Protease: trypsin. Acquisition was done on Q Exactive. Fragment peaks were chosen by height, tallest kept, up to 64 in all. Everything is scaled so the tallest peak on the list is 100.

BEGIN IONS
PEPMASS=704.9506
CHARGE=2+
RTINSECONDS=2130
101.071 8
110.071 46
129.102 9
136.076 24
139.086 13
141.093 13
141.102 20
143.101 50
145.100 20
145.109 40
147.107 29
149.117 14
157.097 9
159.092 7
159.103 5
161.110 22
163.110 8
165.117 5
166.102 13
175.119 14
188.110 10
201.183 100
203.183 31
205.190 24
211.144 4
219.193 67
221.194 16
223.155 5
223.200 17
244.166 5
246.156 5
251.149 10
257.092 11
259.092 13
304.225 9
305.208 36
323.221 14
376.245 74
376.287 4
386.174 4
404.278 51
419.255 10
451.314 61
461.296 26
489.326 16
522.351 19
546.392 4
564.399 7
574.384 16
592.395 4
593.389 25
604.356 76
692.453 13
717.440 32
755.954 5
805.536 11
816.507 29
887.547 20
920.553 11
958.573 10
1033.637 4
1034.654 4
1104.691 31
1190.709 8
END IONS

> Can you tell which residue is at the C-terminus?
That is lysine (K).

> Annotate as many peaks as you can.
{"tag ion": 305.208, "b1": 376.245, "y1": 451.314, "b2": 489.326, "y2": 522.351, "y3": 593.389, "b3": 604.356, "y4": 692.453, "b4": 717.440, "y5": 805.536, "b5": 816.507, "b6": 887.547, "y6": 920.553, "b7": 958.573, "y7": 1033.637}

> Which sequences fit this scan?
(+304.21)-ALDLVAAK(+304.21) (high, 99%)

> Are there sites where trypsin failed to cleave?
None were missed.

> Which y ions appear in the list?
y1, y2, y3, y4, y5, y6 and y7.

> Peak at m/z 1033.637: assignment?
m/z 1033.637: y7, the last 7 residues (LDLVAAK), charge 1+.